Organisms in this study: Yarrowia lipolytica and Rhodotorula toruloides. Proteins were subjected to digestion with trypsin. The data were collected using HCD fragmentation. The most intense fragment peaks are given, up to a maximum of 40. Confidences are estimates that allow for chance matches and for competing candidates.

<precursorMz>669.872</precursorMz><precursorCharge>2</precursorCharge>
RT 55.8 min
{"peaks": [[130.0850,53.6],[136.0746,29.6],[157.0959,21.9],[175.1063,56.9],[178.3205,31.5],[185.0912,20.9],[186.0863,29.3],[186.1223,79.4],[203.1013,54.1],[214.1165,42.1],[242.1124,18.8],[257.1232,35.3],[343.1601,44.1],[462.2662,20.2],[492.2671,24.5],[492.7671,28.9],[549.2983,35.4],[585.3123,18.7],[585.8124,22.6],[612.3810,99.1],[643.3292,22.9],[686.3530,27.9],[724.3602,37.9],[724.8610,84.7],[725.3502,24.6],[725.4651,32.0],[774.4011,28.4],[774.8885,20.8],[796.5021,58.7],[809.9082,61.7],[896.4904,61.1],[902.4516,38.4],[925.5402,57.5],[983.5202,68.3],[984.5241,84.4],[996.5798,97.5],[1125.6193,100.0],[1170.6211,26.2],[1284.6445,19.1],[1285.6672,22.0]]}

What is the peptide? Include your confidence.
NVEAEALPVAVAR
Conf.: 99%

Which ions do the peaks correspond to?
186.1223 = a2; 214.1165 = b2; 343.1601 = b3; 612.3810 = y6; 725.4651 = y7; 796.5021 = y8; 925.5402 = y9; 996.5798 = y10; 1125.6193 = y11
Probable second peptide in the scan: TTGQAVYDSVSPLHSLSSR, 3+, precursor 669.00. Ions: 203.1013 = b2; 462.2662 = y4; 549.2983 = y5; 686.3530 = y6; 896.4904 = y8; 983.5202 = y9; 1284.6445 = y12